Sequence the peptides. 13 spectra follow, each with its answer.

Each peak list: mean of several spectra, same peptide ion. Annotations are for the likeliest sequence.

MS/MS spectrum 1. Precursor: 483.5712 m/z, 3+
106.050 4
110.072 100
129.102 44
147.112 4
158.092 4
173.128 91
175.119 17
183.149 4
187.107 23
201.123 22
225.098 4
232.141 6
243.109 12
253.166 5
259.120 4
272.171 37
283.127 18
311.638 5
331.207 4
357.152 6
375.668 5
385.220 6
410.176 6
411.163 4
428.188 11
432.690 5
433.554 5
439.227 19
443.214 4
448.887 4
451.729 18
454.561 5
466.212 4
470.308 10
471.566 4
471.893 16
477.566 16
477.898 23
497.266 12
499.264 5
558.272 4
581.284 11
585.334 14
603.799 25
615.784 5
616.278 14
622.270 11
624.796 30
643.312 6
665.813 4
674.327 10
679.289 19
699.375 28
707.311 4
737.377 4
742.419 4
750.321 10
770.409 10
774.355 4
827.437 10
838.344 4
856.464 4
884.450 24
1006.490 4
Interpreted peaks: 106.050 is y1; 110.072 is imm. H; 173.128 is a2; 201.123 is b2; 225.098 is y2-H2O; 243.109 is y2; 283.127 is y5²⁺; 311.638 is y6²⁺; 357.152 is y3; 375.668 is y8²⁺; 385.220 is int LRN[Deamidated]; 410.176 is y4-H2O; 411.163 is y4-NH3; 428.188 is y4; 432.690 is y9²⁺; 470.308 is b4; 477.566 is precursor-H2O³⁺; 477.898 is precursor-NH3³⁺; 499.264 is int LRN[Deamidated]N; 585.334 is b5; 603.799 is b12²⁺; 615.784 is y12-H2O²⁺; 616.278 is y12-NH3²⁺; 622.270 is y6; 624.796 is y12²⁺; 665.813 is y13-NH3²⁺; 674.327 is y13²⁺; 679.289 is y7; 699.375 is b6; 742.419 is a7; 750.321 is y8; 770.409 is b7; 827.437 is b8; 856.464 is a9; 884.450 is b9
First choice: TVLRN[Deamidated]NAGGHANHS
Certainty: 0.95
Also possible: TVLRNN[Deamidated]AGGHANHS (confidence 0.05)

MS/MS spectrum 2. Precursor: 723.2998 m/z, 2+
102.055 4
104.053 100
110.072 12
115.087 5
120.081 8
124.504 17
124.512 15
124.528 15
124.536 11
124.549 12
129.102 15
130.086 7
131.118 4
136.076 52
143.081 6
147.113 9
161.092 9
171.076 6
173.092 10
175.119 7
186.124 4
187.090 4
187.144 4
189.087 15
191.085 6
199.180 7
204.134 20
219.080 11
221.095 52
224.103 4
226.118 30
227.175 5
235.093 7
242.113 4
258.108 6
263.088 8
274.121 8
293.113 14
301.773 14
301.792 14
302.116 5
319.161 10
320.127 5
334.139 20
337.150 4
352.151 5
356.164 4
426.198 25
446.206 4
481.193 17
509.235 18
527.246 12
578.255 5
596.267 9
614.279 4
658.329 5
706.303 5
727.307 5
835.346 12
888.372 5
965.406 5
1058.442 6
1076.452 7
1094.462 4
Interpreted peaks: 102.055 is imm. E; 104.053 is imm. M; 136.076 is imm. Y; 161.092 is a2; 171.076 is b2-H2O; 173.092 is int AT; 189.087 is b2; 191.085 is int SM-CO; 219.080 is int SM; 221.095 is y2; 226.118 is int PQ; 235.093 is int MM-CO; 258.108 is int QE; 263.088 is int MM; 293.113 is int YE; 302.116 is int TSM-H2O; 320.127 is int TSM; 334.139 is b3-H2O; 352.151 is b3; 426.198 is int PQEA; 481.193 is b4; 527.246 is int PQEAT; 614.279 is int PQEATS; 706.303 is b6; 835.346 is b7; 888.372 is b8-H2O; 965.406 is y9; 1076.452 is b10-H2O; 1094.462 is b10
First choice: TSYEPQEATSMMA
Certainty: 0.99

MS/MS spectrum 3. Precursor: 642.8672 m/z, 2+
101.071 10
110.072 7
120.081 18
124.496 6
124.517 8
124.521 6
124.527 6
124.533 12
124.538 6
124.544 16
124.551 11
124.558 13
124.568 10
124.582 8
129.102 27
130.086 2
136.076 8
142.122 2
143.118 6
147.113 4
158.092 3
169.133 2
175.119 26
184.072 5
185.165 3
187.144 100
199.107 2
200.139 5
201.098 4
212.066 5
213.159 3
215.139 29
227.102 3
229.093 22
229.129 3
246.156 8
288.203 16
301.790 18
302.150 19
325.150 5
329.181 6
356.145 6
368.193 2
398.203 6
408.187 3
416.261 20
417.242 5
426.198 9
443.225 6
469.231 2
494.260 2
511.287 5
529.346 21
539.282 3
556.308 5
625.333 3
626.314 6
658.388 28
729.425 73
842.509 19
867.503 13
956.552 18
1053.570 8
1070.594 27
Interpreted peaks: 158.092 is y1-NH3; 175.119 is y1; 187.144 is a2; 201.098 is int NN-CO; 215.139 is b2; 229.093 is int NN; 229.129 is y2-NH3; 246.156 is y2; 329.181 is b3; 416.261 is y4; 426.198 is b4-NH3; 443.225 is b4; 529.346 is y5; 539.282 is b5-NH3; 556.308 is b5; 658.388 is y6; 729.425 is y7; 842.509 is y8; 956.552 is y9; 1053.570 is y10-NH3; 1070.594 is y10
First choice: TLNNLAELGIAR
Certainty: 0.99

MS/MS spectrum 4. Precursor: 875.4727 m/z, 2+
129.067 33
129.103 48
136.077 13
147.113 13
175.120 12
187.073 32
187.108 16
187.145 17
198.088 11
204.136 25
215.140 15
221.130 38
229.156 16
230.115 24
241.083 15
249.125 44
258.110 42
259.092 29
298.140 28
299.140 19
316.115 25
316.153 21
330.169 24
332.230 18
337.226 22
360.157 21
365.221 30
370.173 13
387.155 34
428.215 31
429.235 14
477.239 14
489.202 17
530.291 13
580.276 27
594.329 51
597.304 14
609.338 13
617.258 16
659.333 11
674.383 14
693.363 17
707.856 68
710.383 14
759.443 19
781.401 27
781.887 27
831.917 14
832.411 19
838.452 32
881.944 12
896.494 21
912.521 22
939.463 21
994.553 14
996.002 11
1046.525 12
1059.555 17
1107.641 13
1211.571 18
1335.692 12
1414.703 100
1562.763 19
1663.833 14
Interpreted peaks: 129.103 is y1-H2O; 136.077 is imm. Y; 147.113 is y1; 187.108 is a2; 298.140 is b3-H2O; 316.153 is b3; 609.338 is y10-H2O²⁺; 693.363 is b12-H2O²⁺; 759.443 is y13-H2O²⁺; 994.553 is y8; 1107.641 is y9
First choice: [Acetyl]-TATAQQLEYLKNSIK
Certainty: 0.90

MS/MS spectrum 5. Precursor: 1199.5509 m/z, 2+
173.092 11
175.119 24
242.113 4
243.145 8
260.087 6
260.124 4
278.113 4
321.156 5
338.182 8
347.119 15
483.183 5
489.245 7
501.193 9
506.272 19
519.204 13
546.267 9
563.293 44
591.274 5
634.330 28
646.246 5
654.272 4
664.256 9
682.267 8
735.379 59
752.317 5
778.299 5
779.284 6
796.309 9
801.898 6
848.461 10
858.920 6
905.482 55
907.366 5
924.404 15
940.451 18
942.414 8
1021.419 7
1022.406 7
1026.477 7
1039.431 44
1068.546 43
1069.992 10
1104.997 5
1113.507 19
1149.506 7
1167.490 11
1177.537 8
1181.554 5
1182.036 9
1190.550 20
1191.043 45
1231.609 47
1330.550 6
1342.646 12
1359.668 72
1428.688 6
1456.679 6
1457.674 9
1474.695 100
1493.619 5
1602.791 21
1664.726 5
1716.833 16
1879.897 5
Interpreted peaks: 173.092 is b2; 175.119 is y1; 242.113 is b3-H2O; 243.145 is int NK; 260.087 is int SGD; 260.124 is b3; 278.113 is int YN; 321.156 is y2-NH3; 338.182 is y2; 347.119 is int SSGD; 489.245 is y4-NH3; 501.193 is b6-H2O; 506.272 is y4; 519.204 is b6; 546.267 is y5-NH3; 563.293 is y5; 634.330 is y6; 654.272 is a7; 664.256 is b7-H2O; 682.267 is b7; 735.379 is y7; 778.299 is b8-H2O; 779.284 is b8-NH3; 796.309 is b8; 801.898 is y14²⁺; 848.461 is y8; 858.920 is y15²⁺; 905.482 is y9; 924.404 is b9; 940.451 is y16²⁺; 1021.419 is b10-H2O; 1022.406 is b10-NH3; 1026.477 is y18²⁺; 1039.431 is b10; 1068.546 is y10; 1069.992 is y19²⁺; 1104.997 is y20-NH3²⁺; 1113.507 is y20²⁺; 1167.490 is b11; 1190.550 is precursor-H2O²⁺; 1191.043 is precursor-NH3²⁺; 1231.609 is y11; 1330.550 is b12; 1342.646 is y12-NH3; 1359.668 is y12; 1456.679 is y13-H2O; 1457.674 is y13-NH3; 1474.695 is y13; 1493.619 is b13; 1602.791 is y14; 1716.833 is y15; 1879.897 is y16
First choice: TASSGDYNKN[Deamidated]QYYGITAGPAYR
Certainty: 0.99

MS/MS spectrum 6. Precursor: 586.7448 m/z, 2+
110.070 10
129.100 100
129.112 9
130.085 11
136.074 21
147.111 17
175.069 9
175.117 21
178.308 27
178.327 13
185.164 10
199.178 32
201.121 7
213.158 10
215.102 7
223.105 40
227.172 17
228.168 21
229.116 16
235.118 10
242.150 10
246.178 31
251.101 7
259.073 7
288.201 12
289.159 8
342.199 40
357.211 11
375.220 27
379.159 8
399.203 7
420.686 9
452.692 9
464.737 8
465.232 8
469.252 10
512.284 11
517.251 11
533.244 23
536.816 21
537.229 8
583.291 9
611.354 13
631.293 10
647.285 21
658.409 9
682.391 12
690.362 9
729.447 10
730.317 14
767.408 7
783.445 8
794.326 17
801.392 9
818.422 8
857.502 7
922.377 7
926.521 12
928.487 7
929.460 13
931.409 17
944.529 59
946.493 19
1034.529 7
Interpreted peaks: 129.112 is imm. R; 136.074 is imm. Y; 175.117 is y1; 223.105 is a2; 251.101 is b2; 289.159 is y2; 379.159 is b3; 469.252 is y4-CH4SO; 533.244 is y4; 583.291 is y5-CH4SO; 647.285 is y5; 730.317 is y6-CH4SO; 794.326 is y6; 922.377 is y7
First choice: SYQM[Oxidation]NPM[Oxidation]NR
Certainty: 0.99

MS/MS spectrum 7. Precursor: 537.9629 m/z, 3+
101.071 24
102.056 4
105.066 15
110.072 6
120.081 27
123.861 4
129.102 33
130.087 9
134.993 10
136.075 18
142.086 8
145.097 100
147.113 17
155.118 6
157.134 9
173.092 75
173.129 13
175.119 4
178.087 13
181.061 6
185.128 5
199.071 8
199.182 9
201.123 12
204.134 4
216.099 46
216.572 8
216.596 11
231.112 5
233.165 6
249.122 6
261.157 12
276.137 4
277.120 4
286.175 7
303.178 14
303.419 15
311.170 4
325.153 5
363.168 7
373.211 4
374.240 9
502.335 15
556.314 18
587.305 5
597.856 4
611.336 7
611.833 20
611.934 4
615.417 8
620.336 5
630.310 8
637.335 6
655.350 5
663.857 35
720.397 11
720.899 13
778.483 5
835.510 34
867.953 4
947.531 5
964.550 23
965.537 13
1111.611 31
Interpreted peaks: 101.071 is imm. Q; 102.056 is imm. E; 120.081 is imm. F; 129.102 is y1-H2O; 130.087 is y1-NH3; 136.075 is imm. Y; 145.097 is a2; 147.113 is y1; 157.134 is int AI-CO; 173.092 is b2; 173.129 is int IS-CO; 185.128 is int AI; 201.123 is int IS; 216.099 is int SQ; 249.122 is int FE-CO; 261.157 is y2; 276.137 is int QF; 277.120 is int FE; 286.175 is b3; 363.168 is int SQF; 373.211 is b4; 374.240 is y3; 502.335 is y4; 556.314 is y9²⁺; 611.336 is y10-H2O²⁺; 611.833 is y10-NH3²⁺; 615.417 is y5; 620.336 is y10²⁺; 655.350 is y11-NH3²⁺; 663.857 is y11²⁺; 720.397 is y12²⁺; 720.899 is y12²⁺+i; 778.483 is y6; 835.510 is y7; 947.531 is y8-NH3; 964.550 is y8; 965.537 is y8+i; 1111.611 is y9
First choice: TAISQFEGYIKLNK
Certainty: 0.99

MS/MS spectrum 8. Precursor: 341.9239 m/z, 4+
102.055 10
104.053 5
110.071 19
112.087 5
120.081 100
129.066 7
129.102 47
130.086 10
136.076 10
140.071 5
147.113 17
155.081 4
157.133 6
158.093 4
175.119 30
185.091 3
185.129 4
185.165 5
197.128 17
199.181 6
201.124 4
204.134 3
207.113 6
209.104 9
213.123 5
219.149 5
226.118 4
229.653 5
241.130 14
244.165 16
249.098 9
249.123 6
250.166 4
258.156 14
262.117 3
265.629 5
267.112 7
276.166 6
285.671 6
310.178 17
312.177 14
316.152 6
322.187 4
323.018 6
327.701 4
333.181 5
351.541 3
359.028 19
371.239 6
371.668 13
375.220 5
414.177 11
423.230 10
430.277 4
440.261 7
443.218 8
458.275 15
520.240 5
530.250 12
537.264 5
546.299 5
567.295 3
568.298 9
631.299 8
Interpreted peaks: 102.055 is imm. E; 104.053 is imm. M; 110.071 is imm. H; 112.087 is imm. R-NH3; 120.081 is imm. F; 158.093 is y1-NH3; 175.119 is y1; 201.124 is int LS; 241.130 is b2-NH3; 258.156 is b2; 265.629 is y4²⁺; 312.177 is y2; 316.152 is y5²⁺; 371.239 is b3; 371.668 is y6-H2O²⁺; 430.277 is a4; 440.261 is b4-H2O; 443.218 is y3; 458.275 is b4; 530.250 is y4; 631.299 is y5
First choice: TRLSFETSMHR
Certainty: 0.99

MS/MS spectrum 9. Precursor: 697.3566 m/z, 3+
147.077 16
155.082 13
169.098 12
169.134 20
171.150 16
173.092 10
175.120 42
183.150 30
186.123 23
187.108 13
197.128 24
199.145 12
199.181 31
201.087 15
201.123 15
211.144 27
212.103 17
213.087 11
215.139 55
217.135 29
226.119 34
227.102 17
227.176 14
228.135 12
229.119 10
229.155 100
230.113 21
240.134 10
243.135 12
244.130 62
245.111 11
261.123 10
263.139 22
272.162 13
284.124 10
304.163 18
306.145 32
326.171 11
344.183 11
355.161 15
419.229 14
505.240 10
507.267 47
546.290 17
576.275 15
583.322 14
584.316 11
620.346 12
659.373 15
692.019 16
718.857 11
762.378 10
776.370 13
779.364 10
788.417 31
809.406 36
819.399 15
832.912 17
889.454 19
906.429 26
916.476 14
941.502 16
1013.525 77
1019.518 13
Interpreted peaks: 186.123 is y2-H2O; 187.108 is y2-NH3; 306.145 is b3; 419.229 is b4; 505.240 is y4; 576.275 is y5; 762.378 is y7; 819.399 is y8; 906.429 is y9; 1019.518 is y10
First choice: TGFLPAAVNEALSGSVAWDGK
Certainty: 0.90

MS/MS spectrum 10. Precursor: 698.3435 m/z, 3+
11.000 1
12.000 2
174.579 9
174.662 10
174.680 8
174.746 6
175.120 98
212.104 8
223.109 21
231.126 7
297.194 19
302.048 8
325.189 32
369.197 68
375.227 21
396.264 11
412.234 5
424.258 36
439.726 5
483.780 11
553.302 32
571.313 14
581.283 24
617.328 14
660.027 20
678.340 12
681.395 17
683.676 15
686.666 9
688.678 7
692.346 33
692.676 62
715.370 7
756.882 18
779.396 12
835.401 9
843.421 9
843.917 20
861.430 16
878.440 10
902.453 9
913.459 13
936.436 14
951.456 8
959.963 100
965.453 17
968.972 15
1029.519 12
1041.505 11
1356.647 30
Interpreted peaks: 175.120 is y1; 223.109 is a2; 369.197 is y6²⁺; 439.726 is b7²⁺; 581.283 is y5; 692.346 is precursor-H2O³⁺; 692.676 is precursor-NH3³⁺; 715.370 is y12²⁺; 756.882 is b12²⁺; 779.396 is y13²⁺; 835.401 is y7-NH3; 843.917 is y14²⁺; 861.430 is b7-NH3; 878.440 is b7; 902.453 is b15²⁺; 913.459 is y15-NH3²⁺; 936.436 is y8-NH3; 951.456 is b16-NH3²⁺; 959.963 is b16²⁺; 1041.505 is b8; 1356.647 is b11
First choice: SYREQITYVTDRPGHDR
Certainty: 0.99

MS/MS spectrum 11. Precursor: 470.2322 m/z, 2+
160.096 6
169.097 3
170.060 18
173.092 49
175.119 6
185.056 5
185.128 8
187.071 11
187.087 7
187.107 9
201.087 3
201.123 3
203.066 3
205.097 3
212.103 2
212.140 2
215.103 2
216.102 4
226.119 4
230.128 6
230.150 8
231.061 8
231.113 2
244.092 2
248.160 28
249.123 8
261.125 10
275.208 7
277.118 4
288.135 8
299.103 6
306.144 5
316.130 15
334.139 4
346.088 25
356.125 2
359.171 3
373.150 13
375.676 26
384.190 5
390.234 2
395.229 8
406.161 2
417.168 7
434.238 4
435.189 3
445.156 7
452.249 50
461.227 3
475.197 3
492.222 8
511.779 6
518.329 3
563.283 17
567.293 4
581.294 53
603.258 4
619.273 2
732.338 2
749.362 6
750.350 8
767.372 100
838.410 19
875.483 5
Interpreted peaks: 173.092 is b2; 187.071 is int EG; 205.097 is int GF; 230.150 is y2-H2O; 231.113 is int FT-H2O; 248.160 is y2; 249.123 is int FT; 288.135 is int WE-CO; 306.144 is int GFT; 316.130 is int WE; 334.139 is int EGF; 359.171 is b3; 373.150 is int WEG; 375.676 is y6-NH3²⁺; 384.190 is y6²⁺; 395.229 is y3; 434.238 is y4-H2O; 435.189 is int EGFT; 452.249 is y4; 461.227 is precursor-H2O²⁺; 563.283 is y5-H2O; 581.294 is y5; 749.362 is y6-H2O; 750.350 is y6-NH3; 767.372 is y6; 838.410 is y7
First choice: TAWEGFTK
Certainty: 0.99

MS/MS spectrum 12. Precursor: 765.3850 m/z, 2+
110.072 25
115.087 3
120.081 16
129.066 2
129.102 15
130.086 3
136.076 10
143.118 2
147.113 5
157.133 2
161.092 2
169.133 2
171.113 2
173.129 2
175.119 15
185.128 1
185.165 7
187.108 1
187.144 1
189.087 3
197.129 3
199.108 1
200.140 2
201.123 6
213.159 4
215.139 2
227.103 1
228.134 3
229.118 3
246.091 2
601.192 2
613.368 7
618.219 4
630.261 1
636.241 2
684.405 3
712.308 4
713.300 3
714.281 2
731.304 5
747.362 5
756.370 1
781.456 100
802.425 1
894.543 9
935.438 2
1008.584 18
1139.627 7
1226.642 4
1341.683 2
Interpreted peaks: 161.092 is a2; 175.119 is y1; 189.087 is b2; 200.140 is int NI-CO; 201.123 is int LD-CO; 228.134 is int NI; 229.118 is int LD; 246.091 is int MN; 613.368 is y5; 618.219 is b6-H2O; 684.405 is y6; 731.304 is b7-H2O; 781.456 is y7; 894.543 is y8; 1008.584 is y9; 1139.627 is y10; 1341.683 is y12
First choice: TSN[Deamidated]SMNIPAPLLDR
Certainty: 0.99

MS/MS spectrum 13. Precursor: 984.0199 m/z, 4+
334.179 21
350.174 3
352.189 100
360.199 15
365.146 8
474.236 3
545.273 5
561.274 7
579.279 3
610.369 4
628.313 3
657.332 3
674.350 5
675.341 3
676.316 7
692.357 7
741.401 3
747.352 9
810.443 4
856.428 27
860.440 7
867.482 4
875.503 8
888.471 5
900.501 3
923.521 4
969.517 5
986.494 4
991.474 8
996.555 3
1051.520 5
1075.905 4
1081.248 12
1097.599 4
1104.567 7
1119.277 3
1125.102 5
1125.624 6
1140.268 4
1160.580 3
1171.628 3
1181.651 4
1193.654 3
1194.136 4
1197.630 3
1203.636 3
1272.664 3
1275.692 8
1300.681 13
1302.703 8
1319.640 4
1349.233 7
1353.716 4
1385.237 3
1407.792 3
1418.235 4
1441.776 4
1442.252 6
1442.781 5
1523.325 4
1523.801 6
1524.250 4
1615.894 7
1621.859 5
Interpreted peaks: 360.199 is y3; 365.146 is int SYN; 474.236 is int PVYN; 545.273 is int PVYNA; 561.274 is b5-H2O; 579.279 is b5; 674.350 is b6-H2O; 675.341 is b6-NH3; 692.357 is b6; 856.428 is y9; 875.503 is y17²⁺; 888.471 is b8; 923.521 is y26³⁺; 969.517 is y10; 996.555 is y19²⁺; 1051.520 is b9; 1081.248 is y30³⁺; 1097.599 is y11; 1125.102 is y21²⁺; 1181.651 is y22²⁺; 1275.692 is y24²⁺; 1349.233 is y25²⁺; 1441.776 is y27²⁺; 1523.325 is y28²⁺
First choice: TISYNLPVYNAFGMIEQEIPKTLNVKIPAGVGN[Deamidated]GQR
Certainty: 0.90

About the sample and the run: The sample was prepared from Escherichia coli. Method used for fragmentation: HCD.